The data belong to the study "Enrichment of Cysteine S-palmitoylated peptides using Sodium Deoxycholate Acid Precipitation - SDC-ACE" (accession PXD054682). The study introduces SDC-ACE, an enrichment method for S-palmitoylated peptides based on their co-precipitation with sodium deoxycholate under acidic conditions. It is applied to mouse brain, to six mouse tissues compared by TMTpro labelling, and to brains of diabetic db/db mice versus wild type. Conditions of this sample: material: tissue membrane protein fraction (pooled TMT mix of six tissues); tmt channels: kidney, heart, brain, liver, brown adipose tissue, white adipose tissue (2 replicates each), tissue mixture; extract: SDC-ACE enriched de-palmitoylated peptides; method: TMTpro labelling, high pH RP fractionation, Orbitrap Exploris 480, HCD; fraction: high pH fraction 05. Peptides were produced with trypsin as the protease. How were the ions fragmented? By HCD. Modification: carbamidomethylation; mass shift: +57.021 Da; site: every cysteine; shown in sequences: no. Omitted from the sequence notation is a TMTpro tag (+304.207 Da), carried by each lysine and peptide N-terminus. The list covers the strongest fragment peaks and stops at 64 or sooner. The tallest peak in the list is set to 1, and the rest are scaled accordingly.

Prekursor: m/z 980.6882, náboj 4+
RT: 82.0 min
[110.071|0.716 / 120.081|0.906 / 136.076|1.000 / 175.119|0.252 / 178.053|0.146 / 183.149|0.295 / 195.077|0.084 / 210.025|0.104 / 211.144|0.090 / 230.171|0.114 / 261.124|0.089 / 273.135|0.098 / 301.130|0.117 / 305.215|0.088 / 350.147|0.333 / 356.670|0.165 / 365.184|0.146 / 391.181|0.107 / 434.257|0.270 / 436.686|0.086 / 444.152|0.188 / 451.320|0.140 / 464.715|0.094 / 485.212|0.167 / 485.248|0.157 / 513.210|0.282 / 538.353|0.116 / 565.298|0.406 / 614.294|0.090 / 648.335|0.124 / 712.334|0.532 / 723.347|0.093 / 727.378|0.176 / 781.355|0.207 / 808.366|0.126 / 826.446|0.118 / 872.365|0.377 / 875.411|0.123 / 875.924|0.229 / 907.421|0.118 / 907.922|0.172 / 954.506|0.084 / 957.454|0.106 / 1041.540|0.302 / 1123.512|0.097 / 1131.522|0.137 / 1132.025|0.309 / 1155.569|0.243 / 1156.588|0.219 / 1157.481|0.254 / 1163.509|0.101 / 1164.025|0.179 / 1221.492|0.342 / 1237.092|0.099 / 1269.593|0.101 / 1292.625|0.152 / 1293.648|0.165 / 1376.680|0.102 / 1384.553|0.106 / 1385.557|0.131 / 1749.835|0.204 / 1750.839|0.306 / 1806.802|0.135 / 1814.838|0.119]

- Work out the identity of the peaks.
  110.071 Imm-H, 120.081 Imm-F, 136.076 Imm-Y, 175.119 y1, 183.149 PI-CO internal, 211.144 PI internal, 261.124 YP internal, 273.135 HY-CO internal, 301.130 HY internal, 305.215 whole tag, 350.147 PDH internal, 434.257 b1, 485.248 y3, 513.210 PDHY internal, 565.298 b2, 614.294 y4, 648.335 b3-CH4SO, 712.334 b3, 723.347 PIPDHY internal, 727.378 y5, 808.366 b4-CH4SO, 826.446 y6, 872.365 b4, 907.421 y14^2, 907.922 y14^2 13C, 954.506 y7, 1041.540 y8, 1221.492 b7, 1384.553 b8, 1385.557 b8 13C, 1749.835 y14-CH4SO, 1750.839 y14-CH4SO 13C

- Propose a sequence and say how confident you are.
  EMM[Oxidation]CFSDYPIPDHYPNYM[Oxidation]HNSQVLEYFR (98%)

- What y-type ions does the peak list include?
  y1, y3, y4, y5, y6, y7, y8 and y14.

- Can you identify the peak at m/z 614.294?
  The annotation at m/z 614.294 is y4, which stands for the last 4 residues (EYFR), charge 1+.

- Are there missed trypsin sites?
  Missed cleavages: none.